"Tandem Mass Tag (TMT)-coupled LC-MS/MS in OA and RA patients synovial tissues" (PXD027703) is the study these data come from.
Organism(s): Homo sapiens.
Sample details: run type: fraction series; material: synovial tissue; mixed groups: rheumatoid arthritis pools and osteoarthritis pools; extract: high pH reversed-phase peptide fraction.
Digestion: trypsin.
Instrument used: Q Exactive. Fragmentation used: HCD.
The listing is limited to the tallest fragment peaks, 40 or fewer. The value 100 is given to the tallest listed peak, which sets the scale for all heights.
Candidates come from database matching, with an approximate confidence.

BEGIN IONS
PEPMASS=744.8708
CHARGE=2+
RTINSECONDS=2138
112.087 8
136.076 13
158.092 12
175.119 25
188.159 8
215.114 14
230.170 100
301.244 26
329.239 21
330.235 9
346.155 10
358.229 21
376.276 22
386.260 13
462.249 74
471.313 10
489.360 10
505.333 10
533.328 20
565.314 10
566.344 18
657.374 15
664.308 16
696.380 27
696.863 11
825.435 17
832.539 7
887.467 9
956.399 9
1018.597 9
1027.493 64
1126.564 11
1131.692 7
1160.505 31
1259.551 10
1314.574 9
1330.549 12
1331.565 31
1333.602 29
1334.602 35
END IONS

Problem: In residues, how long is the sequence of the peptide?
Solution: 11 residues in total.

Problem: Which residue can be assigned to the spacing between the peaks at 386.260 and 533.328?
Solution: The gap amounts to 147.068; the matching residue is phenylalanine (F) at residue mass 147.068.

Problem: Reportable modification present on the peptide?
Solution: Yep: a TMT 6/10/11-plex tag on the N-terminus.

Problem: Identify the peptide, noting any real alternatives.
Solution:
1) [TMT6plex]-VGFYESDVMGR | firm, 99%

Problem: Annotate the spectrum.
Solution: 230.17 = cleaved tag, 462.25 = y4+, 1027.49 = b7+, 1160.51 = y10+, 301.24 = a1+, 175.12 = y1+, 329.24 = b1+, 533.33 = b3+, 825.44 = b5+, 664.31 = y6+, 215.11 = y2-NH3+, 136.08 = immonium Y, 386.26 = b2+, 158.09 = y1-NH3+, 1126.56 = b8+, 505.33 = a3+, 346.16 = y3-NH3+, 112.09 = immonium R-NH3
Further peaks fit a co-eluting peptide: [TMT6plex]-QLADETLLK[TMT6plex], charge 2, m/z 744.95; its peaks: 376.28 = y1+, 471.31 = b2+, 489.36 = y2+, 657.37 = b4+, 832.54 = y5+, 887.47 = b6+, 1018.60 = y7+